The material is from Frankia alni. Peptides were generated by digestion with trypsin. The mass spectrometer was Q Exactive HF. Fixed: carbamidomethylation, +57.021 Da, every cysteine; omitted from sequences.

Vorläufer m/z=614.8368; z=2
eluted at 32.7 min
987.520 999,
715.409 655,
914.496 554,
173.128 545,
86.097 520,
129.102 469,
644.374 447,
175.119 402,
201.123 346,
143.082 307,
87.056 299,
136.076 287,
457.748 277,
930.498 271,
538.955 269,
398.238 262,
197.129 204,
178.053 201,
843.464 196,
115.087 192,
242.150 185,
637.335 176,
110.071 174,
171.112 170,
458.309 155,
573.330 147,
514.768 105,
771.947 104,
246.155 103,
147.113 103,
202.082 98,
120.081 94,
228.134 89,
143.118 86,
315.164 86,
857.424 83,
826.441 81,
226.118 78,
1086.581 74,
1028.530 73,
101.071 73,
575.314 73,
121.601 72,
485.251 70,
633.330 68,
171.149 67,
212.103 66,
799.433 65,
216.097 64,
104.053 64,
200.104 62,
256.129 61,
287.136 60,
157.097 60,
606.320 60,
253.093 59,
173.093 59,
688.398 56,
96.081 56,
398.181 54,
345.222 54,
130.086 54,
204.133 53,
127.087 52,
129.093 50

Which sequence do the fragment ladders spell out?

The precursor appears at m/z 614.8368 with charge 2+; its neutral mass is 1227.659 Da.

y series, C-terminal residue first, counted from water plus a proton (19.018):
y1 175.119: +156.101 = R
y2 246.155: +71.036 = A
y3 345.222: +99.067 = V
y4 458.309: +113.087 = L/I
y5 573.330: +115.021 = D
y6 644.374: +71.044 = A
y7 715.409: +71.035 = A
y8 843.464: +128.055 = Q
y9 930.498: +87.034 = S
y10 987.520: +57.022 = G
y11 1086.581: +99.061 = V
The last y ion falls 142.09 short of MH+, which corresponds to a gap consistent with A + A

b series, read from the N-terminus, beginning at a proton (1.007):
b2 143.082: +142.075 = a gap consistent with A + A
b3 242.150: +99.068 = V

That gives <gap 142.075>VGSQAADLVAR; these steps do not settle the rest. Read L as L or I.

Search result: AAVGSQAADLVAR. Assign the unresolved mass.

142.075 = AA (calculated 142.074)
Peptide mass: 1227.657 Da (calculated).

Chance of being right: 99%
What each peak is: y10 (987.520) | y7 (715.409) | Imm-L/I (86.097) | internal VG-CO (129.102) | y6 (644.374) | y1 (175.119) | b2 (143.082) | y9 (930.498) | y8 (843.464) | a2 (115.087) | b3 (242.150) | internal AV (171.112) | y4 (458.309) | y5 (573.330) | y2 (246.155) | internal AVG (228.134) | internal AV-CO (143.118) | internal AVGS (315.164) | y8-NH3 (826.441) | y11 (1086.581) | Imm-Q (101.071) | y10-H2O++ (485.251) | internal SQ (216.097) | internal QA (200.104) | internal SQA (287.136) | internal VG (157.097) | parent-NH3++ (606.320) | y3 (345.222)